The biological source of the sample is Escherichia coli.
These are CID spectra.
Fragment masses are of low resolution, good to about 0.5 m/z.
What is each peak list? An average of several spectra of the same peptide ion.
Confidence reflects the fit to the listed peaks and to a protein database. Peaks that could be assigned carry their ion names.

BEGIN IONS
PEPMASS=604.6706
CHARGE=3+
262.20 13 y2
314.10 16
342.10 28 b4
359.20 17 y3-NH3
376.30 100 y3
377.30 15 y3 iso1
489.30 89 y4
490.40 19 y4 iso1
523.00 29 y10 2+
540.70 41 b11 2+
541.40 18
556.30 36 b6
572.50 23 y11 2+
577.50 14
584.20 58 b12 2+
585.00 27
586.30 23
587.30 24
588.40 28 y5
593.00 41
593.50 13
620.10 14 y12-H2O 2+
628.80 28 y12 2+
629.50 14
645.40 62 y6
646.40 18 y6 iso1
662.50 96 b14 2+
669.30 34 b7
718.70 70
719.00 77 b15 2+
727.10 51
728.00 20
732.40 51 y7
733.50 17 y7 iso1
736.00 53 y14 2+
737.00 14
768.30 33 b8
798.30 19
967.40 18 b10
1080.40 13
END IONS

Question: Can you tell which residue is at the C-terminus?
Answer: R, arginine.

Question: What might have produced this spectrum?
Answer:
1) GGNIDVLVQALSGVLNSR: secure